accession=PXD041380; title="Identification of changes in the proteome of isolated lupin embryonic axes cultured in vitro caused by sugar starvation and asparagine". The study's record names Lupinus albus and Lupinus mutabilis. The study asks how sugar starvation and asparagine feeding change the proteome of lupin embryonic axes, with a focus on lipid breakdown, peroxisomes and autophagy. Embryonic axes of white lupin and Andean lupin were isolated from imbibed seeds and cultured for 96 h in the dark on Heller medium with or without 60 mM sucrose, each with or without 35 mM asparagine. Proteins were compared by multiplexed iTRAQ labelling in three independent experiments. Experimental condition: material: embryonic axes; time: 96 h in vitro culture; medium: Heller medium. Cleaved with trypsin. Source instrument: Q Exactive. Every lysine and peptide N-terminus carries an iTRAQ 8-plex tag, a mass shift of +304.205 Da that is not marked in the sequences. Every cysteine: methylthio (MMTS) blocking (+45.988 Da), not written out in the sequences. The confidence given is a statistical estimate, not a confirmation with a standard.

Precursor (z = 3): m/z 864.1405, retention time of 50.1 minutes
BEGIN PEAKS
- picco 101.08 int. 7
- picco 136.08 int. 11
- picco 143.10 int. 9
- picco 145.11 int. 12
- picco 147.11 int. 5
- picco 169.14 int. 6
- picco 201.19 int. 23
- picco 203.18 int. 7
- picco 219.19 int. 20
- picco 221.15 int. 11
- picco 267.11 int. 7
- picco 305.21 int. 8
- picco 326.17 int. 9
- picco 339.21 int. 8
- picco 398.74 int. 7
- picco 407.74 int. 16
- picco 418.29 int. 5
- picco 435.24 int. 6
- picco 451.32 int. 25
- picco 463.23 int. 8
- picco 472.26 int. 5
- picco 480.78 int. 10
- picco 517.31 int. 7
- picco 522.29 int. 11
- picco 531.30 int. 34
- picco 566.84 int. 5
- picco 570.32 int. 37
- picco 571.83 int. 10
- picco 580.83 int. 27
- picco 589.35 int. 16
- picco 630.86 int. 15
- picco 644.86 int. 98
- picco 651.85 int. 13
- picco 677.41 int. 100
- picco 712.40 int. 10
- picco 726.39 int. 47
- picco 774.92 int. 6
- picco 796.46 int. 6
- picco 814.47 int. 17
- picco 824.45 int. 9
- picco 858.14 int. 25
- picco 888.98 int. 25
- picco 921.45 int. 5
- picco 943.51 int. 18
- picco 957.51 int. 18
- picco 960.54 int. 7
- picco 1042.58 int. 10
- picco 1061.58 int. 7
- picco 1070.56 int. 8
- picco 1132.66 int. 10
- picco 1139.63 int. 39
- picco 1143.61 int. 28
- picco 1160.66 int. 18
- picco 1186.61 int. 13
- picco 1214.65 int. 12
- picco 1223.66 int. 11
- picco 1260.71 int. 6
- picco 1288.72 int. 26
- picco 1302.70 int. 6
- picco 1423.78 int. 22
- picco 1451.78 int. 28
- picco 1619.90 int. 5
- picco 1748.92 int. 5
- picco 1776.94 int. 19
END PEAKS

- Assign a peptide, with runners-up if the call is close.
  1. RELQETVQYPVEHPEK [99%]

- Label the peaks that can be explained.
  136.08 imm. Y | 267.11 int. EH | 305.21 cleaved tag | 326.17 int. PVE | 339.21 y3²⁺ | 398.74 y4-H2O²⁺ | 407.74 y4²⁺ | 451.32 y1 | 463.23 int. PVEH | 472.26 y5²⁺ | 480.78 b5²⁺ | 522.29 b6-H2O²⁺ | 531.30 b6²⁺ | 570.32 y7²⁺ | 571.83 b7-H2O²⁺ | 580.83 b7²⁺ | 644.86 b8²⁺ | 651.85 y8²⁺ | 677.41 y3 | 726.39 b9²⁺ | 774.92 b10²⁺ | 796.46 y4-H2O | 814.47 y4 | 824.45 b11²⁺ | 858.14 precursor-H2O³⁺ | 888.98 b12²⁺ | 943.51 y5 | 957.51 b13²⁺ | 960.54 b5 | 1042.58 y6 | 1061.58 b6 | 1070.56 b15²⁺ | 1132.66 a7 | 1139.63 y7 | 1160.66 b7 | 1288.72 b8 | 1302.70 y8 | 1423.78 a9 | 1451.78 b9 | 1776.94 b12

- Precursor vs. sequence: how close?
  Computed m/z 864.1410, giving -0.6 ppm error.

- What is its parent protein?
  Putative vesicle-fusing ATPase (Lalb_Chr25g0289011, A0A6A4NDA6, Lupinus albus), residues 540 to 555 (not unique: other genes encoding it, 13).